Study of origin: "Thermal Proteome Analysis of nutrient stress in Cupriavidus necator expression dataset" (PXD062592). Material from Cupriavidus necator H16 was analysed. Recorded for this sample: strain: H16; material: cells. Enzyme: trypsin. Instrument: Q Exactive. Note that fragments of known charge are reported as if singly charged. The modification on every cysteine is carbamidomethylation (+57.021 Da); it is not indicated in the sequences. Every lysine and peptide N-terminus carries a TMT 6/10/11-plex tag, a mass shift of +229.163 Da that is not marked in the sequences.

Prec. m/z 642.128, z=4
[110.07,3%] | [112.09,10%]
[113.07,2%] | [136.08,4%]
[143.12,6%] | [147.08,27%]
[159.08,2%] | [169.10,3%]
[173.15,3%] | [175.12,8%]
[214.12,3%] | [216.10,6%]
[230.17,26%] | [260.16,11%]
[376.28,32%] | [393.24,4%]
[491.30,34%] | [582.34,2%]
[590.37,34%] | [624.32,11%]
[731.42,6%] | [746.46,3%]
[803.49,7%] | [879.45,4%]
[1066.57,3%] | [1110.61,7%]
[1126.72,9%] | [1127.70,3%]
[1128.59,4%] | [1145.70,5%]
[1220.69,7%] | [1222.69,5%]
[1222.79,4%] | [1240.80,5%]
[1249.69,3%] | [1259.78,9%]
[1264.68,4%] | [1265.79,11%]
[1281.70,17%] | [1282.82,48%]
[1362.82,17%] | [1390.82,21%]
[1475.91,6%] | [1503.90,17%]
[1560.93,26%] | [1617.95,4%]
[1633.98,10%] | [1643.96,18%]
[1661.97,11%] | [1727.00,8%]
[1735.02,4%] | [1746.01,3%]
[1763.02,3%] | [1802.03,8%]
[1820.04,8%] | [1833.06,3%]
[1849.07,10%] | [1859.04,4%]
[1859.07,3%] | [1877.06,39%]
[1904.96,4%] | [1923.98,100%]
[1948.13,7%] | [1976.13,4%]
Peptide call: KHARPNPMLGTTGGVVDK
Chance of being right: 99%
Modifications: only the fixed ones
Chemical formula: C104[13C]12H196N29[15N]3O30S
Explained intensity: 52%
Bond coverage: 11 of 17
Organism: Cupriavidus necator
Observed mass: 2564.483 Da
Residues whose order the peaks leave open: K1-P7
Interpreted peaks:
376.28 → y1
491.30 → y2
590.37 → y3
746.46 → y5
803.49 → y6
1259.78 → b7
1390.82 → b8
1503.90 → b9
1560.93 → b10
1661.97 → b11
1763.02 → b12
1820.04 → b13
1877.06 → b14
1976.13 → b15
1145.70 → b6-NH3
1643.96 → b11-H2O
1802.03 → b13-H2O
1859.04 → b14-H2O
1362.82 → a8
1475.91 → a9
1633.98 → a11
1735.02 → a12
1849.07 → a14
1948.13 → a15
214.12 → internal GGV
216.10 → internal TGG
110.07 → imm. H
112.09 → imm. R-NH3
230.17 → cleaved tag